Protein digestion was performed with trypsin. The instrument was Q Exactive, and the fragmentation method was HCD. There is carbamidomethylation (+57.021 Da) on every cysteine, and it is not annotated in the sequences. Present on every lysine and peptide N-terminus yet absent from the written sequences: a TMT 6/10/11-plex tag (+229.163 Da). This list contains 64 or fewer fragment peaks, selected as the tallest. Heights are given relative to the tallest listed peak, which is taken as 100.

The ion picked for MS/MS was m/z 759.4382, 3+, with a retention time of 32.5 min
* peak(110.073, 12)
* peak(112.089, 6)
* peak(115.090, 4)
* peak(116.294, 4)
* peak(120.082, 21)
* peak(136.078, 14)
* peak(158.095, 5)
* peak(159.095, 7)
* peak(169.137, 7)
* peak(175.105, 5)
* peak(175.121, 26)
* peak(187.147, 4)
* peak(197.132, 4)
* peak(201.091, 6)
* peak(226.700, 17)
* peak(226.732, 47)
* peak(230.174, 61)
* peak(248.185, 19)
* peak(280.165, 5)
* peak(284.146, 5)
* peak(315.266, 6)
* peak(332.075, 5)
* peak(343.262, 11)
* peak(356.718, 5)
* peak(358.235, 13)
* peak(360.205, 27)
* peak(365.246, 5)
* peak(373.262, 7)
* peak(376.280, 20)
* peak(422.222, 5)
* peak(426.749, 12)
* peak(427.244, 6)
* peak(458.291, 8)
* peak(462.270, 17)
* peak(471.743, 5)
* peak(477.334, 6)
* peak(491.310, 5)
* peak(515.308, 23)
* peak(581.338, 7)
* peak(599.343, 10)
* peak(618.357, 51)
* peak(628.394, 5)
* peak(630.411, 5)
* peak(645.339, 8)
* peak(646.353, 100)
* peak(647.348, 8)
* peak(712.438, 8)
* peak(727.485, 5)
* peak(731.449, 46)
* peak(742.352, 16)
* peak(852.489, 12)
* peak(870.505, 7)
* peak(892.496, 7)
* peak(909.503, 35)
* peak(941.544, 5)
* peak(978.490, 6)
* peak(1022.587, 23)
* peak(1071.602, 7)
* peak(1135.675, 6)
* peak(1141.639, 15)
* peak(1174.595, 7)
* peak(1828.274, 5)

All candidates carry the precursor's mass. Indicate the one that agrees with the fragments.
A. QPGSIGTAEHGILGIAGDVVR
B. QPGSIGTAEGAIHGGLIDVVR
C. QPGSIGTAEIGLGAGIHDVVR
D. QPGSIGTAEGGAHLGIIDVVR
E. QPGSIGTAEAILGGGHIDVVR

E

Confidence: almost certain, 99%
Peaks accounted for: 175.12 = y1; 373.26 = y3; 852.49 = y8; 426.75 = y8^2; 909.50 = y9; 1022.59 = y10; 1135.68 = y11; 358.24 = b1; 599.34 = b4; 712.44 = b5; 870.51 = b7; 941.54 = b8; 1141.64 = b10; 158.10 = y1-17; 892.50 = y9-17; 581.34 = b4-18; 110.07 = H immonium; 112.09 = R-17 immonium; 230.17 = whole tag; 427.24 = y8^2 M+1